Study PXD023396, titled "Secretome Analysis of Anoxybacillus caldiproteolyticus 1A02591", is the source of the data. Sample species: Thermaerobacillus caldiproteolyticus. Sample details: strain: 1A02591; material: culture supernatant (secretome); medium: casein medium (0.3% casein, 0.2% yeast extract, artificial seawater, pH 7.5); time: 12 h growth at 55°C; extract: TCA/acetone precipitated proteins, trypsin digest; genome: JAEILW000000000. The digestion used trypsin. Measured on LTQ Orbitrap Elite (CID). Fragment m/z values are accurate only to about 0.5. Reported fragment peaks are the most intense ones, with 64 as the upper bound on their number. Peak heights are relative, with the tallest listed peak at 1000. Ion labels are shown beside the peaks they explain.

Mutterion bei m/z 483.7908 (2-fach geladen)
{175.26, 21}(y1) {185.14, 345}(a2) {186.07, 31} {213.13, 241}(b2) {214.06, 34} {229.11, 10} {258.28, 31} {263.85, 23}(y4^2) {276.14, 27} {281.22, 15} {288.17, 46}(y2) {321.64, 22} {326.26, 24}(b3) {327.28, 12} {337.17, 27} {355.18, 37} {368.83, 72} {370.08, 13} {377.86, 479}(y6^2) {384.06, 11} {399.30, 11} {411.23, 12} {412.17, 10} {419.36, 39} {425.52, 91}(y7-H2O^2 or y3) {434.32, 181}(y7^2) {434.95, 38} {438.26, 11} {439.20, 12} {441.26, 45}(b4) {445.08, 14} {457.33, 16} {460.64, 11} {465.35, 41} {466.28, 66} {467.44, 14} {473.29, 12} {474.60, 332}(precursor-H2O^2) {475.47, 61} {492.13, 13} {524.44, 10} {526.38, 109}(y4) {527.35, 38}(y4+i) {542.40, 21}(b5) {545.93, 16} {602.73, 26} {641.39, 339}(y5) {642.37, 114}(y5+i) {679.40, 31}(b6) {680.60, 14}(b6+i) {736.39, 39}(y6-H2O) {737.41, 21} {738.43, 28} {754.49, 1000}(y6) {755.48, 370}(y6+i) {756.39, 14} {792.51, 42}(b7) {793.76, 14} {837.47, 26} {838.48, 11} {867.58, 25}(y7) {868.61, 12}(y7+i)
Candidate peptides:
* VILDTHLR - 0.99
PTMs: none
Formula: C43H75N13O12
Monoisotopic mass: 965.5658 Da
Error: +1.3 ppm
Intensity explained: 82%
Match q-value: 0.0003
Protein match: Riboflavin biosynthesis protein RibD (HNR31_000058, A0A7W0BWE1)
Location: 219-226
Taxon: Thermaerobacillus caldiproteolyticus
Neutral mass: 965.567 Da